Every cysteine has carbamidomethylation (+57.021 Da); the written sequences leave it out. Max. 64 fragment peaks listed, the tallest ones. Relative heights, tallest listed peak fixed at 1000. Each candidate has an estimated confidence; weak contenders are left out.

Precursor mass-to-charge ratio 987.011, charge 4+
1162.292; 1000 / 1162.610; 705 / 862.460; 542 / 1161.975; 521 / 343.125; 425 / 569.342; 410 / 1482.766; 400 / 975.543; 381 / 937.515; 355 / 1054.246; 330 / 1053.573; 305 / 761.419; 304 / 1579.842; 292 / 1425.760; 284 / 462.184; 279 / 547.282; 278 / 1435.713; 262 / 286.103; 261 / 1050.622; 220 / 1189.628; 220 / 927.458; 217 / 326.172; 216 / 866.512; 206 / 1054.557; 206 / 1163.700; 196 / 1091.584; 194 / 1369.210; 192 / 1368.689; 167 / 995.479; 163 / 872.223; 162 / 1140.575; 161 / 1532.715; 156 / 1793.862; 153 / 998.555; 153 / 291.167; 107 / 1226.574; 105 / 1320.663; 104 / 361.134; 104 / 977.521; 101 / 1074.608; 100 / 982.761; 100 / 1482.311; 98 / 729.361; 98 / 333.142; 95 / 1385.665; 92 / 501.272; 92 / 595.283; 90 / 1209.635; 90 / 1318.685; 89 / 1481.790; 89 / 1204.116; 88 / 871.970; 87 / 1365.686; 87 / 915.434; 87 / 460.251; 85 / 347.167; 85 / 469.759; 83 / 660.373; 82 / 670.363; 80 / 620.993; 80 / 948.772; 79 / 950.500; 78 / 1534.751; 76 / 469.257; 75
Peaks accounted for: 291.17 is y3 | 729.36 is y7 | 915.43 is y8 | 1385.67 is y12 | 1532.72 is y13 | 1204.12 is y20^2+ | 1368.69 is y23^2+ | 950.50 is y24^3+ | 1481.79 is y25^2+ | 1579.84 is y27^2+ | 1053.57 is y27^3+ | 1161.98 is y30^3+ | 361.13 is b4 | 462.18 is b5 | 1209.64 is b12 | 286.10 is b3-H2O | 343.13 is b4-H2O | 333.14 is a4 | 982.76 is p-NH3^4+ | 326.17 is internal PDL
Call: (ac)-SSSGTPDLPVLLTDLKIQYTKIFINNEWHDSVSGK
Confidence: strong, 90%
PTMs: acetylation on the N-terminus; Molecular formula: C178H278N44O57; Matched intensity: 28%; Observed mass: 3944.015 Da

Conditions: The biological material was derived from Homo sapiens. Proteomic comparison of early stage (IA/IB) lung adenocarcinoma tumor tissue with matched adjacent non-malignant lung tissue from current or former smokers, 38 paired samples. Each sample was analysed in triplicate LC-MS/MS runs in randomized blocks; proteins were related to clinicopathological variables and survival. Experimental condition: material: lung tissue; clinical group: adjacent non-malignant lung tissue; method: nanoLC-MS/MS, Q Exactive Plus, data-dependent, label-free. Proteins were subjected to digestion with trypsin. Fragmentation type: HCD.